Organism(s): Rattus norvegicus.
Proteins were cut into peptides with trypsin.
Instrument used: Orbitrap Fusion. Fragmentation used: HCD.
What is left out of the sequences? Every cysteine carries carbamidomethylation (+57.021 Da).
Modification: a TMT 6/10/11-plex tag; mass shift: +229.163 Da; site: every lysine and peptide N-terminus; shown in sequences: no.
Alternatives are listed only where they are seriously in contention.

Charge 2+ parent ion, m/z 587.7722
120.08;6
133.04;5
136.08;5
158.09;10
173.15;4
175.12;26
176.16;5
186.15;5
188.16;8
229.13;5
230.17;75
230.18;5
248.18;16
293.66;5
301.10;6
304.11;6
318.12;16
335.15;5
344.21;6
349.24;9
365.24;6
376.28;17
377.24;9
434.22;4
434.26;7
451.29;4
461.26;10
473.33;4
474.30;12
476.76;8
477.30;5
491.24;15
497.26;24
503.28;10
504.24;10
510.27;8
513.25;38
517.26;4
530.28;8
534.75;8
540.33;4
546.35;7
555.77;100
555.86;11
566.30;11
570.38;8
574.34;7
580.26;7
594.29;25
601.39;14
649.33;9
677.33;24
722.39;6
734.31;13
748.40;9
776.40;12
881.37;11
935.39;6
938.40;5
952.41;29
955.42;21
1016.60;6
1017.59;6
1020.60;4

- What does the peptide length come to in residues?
  Residue count: 7.

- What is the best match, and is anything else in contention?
  FGCM[Oxidation]VCR
Conf.: 0.99
Alternatives: none close

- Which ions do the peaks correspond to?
  * 120.08 = imm F
* 133.04 = imm C(cam)
* 158.09 = y1-NH3
* 175.12 = y1
* 230.17 = tag ion
* 318.12 = y2-NH3
* 335.15 = y2
* 349.24 = a1
* 377.24 = b1
* 434.22 = y3
* 434.26 = b2
* 517.26 = y4-CH4SO
* 555.77 = precursor-CH4SO 2+
* 566.30 = a3
* 594.29 = b3
* 677.33 = b4-CH4SO
* 734.31 = y6-CH4SO
* 776.40 = b5-CH4SO

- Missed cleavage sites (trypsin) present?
  Zero.

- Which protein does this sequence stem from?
  Prostamide/prostaglandin F synthase (Prxl2b, D3ZVR7), residues 42 to 48.

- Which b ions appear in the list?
  b1, b2 and b3.